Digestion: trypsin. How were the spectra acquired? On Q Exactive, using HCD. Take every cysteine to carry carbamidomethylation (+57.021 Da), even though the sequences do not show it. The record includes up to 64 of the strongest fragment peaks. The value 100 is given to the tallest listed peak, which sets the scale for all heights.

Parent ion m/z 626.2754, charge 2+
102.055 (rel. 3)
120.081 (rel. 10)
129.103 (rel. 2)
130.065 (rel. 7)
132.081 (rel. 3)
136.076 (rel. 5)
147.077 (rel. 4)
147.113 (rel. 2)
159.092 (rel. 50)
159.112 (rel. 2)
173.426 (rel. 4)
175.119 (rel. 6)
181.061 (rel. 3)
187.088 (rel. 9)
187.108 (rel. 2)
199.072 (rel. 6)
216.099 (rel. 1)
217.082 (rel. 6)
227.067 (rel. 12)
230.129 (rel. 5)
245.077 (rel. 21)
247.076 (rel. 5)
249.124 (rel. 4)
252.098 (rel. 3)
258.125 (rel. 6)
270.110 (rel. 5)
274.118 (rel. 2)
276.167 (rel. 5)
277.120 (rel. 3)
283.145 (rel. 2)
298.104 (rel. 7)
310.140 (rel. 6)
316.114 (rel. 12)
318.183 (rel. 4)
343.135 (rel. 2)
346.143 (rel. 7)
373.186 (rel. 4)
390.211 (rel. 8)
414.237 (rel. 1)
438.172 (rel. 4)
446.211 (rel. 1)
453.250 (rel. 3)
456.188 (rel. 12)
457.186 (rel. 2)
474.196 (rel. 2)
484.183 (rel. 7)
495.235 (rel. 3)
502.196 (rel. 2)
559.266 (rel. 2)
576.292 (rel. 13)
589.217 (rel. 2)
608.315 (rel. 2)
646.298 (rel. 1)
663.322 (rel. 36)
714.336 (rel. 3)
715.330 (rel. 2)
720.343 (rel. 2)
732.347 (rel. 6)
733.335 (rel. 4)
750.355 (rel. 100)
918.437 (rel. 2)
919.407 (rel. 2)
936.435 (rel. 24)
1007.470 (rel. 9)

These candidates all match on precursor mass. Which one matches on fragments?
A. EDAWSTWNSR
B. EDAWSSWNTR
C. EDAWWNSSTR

B
Matching the b and y ions to the spectrum gives 9 for A, 11 for B and 8 for C.

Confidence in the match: 99%
Peaks accounted for:
m/z 102.055: a(1)
m/z 159.092: immonium W
m/z 175.119: y(1)
m/z 216.099: int NT
m/z 217.082: a(2)
m/z 227.067: b(2)-H2O
m/z 230.129: int AW-CO
m/z 245.077: b(2)
m/z 258.125: int AW
m/z 274.118: int WS
m/z 276.167: y(2)
m/z 298.104: b(3)-H2O
m/z 316.114: b(3)
m/z 373.186: y(3)-NH3
m/z 390.211: y(3)
m/z 484.183: b(4)-H2O
m/z 495.235: y(8)-H2O²⁺
m/z 502.196: b(4)
m/z 559.266: y(4)-NH3
m/z 576.292: y(4)
m/z 646.298: y(5)-NH3
m/z 663.322: y(5)
m/z 732.347: y(6)-H2O
m/z 733.335: y(6)-NH3
m/z 750.355: y(6)
m/z 919.407: y(7)-NH3
m/z 936.435: y(7)
m/z 1007.470: y(8)